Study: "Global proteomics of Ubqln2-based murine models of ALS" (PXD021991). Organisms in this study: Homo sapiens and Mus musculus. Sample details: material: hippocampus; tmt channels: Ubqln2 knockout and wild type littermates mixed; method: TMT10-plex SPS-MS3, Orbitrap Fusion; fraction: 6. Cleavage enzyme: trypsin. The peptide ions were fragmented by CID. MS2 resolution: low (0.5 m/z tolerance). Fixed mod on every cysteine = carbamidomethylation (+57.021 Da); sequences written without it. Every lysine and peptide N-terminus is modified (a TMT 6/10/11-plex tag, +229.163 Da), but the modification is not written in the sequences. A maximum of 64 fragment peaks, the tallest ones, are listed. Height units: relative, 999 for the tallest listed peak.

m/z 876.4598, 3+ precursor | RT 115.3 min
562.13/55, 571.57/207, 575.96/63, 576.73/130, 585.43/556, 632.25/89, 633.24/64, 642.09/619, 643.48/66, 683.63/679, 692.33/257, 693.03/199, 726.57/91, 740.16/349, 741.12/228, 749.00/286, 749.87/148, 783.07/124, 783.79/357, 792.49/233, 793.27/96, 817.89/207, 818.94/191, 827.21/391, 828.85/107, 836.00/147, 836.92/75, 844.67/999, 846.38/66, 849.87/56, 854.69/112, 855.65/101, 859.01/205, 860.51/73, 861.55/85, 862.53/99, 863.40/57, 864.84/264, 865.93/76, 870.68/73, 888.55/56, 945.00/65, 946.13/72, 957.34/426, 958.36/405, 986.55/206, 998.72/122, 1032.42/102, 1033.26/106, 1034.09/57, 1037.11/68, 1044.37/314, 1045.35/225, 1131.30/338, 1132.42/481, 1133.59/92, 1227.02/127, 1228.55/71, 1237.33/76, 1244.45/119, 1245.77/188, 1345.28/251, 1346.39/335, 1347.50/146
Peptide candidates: {"TQGPGAFGSHLTLSSPVETEQVR": 0.99}
Formula: C111[13C]4H184N31[15N]O38; Mass error: +0.8 ppm; Share of listed intensity explained: 33%; Bonds covered: 9 of 22; Species: Mus musculus; Order not shown by the fragments: T1-S9, P16-E18, T19-V22
Assigned peaks:
585.43 → b10++
632.25 → y5
642.09 → b11++
692.33 → b12++
749.00 → b13++
792.49 → b14++
836.00 → b15++
957.34 → y8
998.72 → b18++ or y19-H2O++
1032.42 → b9
1044.37 → y9
1045.35 → y9 13C
1131.30 → y10
1227.02 → b22++
1244.45 → y11
1345.28 → y12